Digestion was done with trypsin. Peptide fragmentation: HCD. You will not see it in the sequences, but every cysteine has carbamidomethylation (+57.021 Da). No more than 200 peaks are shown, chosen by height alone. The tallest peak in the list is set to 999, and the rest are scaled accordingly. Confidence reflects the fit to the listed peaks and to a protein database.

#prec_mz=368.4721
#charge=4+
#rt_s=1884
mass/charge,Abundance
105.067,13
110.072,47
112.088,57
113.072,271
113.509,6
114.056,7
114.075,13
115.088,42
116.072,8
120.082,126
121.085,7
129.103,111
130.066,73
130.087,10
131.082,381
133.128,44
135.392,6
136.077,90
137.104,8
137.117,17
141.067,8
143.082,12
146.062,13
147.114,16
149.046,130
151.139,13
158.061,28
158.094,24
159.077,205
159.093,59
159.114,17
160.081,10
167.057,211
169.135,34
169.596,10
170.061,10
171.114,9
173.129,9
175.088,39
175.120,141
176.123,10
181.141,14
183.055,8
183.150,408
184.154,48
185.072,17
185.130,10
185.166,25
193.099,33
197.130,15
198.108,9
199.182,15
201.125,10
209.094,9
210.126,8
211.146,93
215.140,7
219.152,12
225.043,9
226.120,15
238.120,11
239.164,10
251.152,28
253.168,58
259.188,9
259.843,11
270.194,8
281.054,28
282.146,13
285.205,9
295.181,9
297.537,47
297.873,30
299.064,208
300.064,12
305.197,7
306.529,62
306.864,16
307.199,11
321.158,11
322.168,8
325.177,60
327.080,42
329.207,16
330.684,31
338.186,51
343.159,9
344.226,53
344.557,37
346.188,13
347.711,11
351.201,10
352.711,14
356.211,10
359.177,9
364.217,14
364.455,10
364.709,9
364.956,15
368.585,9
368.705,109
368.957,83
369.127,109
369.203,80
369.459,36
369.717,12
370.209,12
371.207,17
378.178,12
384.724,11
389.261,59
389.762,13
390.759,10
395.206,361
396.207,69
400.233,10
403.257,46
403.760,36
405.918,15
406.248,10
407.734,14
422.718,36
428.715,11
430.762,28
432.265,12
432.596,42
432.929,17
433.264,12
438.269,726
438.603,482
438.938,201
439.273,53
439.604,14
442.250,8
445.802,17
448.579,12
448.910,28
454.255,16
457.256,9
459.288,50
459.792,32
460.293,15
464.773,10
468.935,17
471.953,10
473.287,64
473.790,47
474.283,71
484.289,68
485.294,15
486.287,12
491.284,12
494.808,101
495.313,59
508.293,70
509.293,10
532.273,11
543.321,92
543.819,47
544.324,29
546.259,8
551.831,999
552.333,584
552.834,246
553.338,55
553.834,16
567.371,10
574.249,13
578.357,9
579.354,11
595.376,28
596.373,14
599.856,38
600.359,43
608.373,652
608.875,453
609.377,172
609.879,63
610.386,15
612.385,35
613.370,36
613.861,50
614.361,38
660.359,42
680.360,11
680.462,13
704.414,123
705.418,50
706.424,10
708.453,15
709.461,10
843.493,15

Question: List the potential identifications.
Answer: GTPINKRPVLGYR
Certainty: 0.99

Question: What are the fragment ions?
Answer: Imm-R-17 = 112.088, a2 = 131.082, Imm-Y = 136.077, b2-18 = 141.067, y1-17 = 158.094, b2 = 159.077, b2 M+1 = 160.081, int(PV-28) = 169.135, y2^2 = 169.596, int(LG) = 171.114, y1 = 175.120, y1 M+1 = 176.123, int(PI-28) = 183.150, int(PI-28) M+1 = 184.154, int(PV) = 197.130, y3^2 = 198.108, int(PI) = 211.146, b3-18 = 238.120, int(KR) = 285.205, y2-17 = 321.158, y2 = 338.186, b4-18 = 351.201, y6^2 = 352.711, prec-17^4 = 364.217, y3-17 = 378.178, y3 = 395.206, y3 M+1 = 396.207, y10^3 = 405.918, y7^2 = 430.762, y11^3 = 438.269, y11^3 M+1 = 438.603, y11^3 M+2 = 438.938, y11^3 M+3 = 439.273, y12^3 = 471.953, b9-18^2 = 473.287, b9-18^2 M+1 = 473.790, y8^2 = 494.808, y8^2 M+1 = 495.313, y4 = 508.293, y4 M+1 = 509.293, y9-17^2 = 543.321, y9-17^2 M+1 = 543.819, y9-17^2 M+2 = 544.324, y9^2 = 551.831, y9^2 M+1 = 552.333, y9^2 M+2 = 552.834, y9^2 M+3 = 553.338, y10-17^2 = 599.856, y10-17^2 M+1 = 600.359, y10^2 = 608.373, y10^2 M+1 = 608.875, y10^2 M+2 = 609.377, y10^2 M+3 = 609.879, y6 = 704.414, y6 M+1 = 705.418, y6 M+2 = 706.424, y7-17 = 843.493

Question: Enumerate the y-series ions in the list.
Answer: y1, y2, y3, y4, y6, y7, y8, y9, y10, y11 and y12.